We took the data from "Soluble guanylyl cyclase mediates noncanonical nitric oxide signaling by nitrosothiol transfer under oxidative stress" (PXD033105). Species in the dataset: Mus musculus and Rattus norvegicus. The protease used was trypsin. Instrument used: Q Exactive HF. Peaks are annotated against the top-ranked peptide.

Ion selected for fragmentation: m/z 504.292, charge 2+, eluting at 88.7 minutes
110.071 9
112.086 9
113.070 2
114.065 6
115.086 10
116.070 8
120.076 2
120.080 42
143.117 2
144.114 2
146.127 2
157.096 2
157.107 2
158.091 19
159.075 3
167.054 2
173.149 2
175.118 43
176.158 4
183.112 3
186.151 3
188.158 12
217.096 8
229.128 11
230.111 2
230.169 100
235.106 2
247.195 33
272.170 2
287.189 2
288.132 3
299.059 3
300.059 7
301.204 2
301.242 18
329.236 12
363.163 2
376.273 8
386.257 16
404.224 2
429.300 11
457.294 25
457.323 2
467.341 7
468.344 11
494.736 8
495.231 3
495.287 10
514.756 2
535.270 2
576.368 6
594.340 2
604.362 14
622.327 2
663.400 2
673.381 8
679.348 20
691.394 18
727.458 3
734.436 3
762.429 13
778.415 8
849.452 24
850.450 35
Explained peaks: 175.118 -> y(1) +R; 404.224 -> y(4) +SAA; 622.327 -> y(6) +AF; 679.348 -> y(7) +G; 329.236 -> b(1) +(+229.16)-V; 386.257 -> b(2) +G; 457.294 -> b(3) +A; 604.362 -> b(4) +F; 691.394 -> b(5) +S; 762.429 -> b(6) +A; 157.107 -> y(1)-H2O; 158.091 -> y(1)-NH3; 229.128 -> y(2)-NH3; 673.381 -> b(5)-H2O; 301.242 -> a(1); 429.300 -> a(3); 576.368 -> a(4); 663.400 -> a(5); 734.436 -> a(6); 495.287 -> precursor-H2O++; 159.075 -> internal-SA; 217.096 -> internal-FS-H2O; 230.111 -> internal-SAA; 235.106 -> internal-FS; 363.163 -> internal-GAFS; 112.086 -> immonium R-NH3; 120.080 -> immonium F; 230.169 -> intact tag
Ranking:
  (+229.16)-VGAFSAAR (99%)
Modifications: a TMT 6/10/11-plex tag on the N-terminus | Chemical formula: C42[13C]4H75N12[15N]O12 | Share of listed intensity explained: 64% | From protein: Vitamin K-dependent protein S (Pros1, P53813) | Location: 94-101 | Neutral mass: 1006.569 Da | Order not fixed by the main ion series: none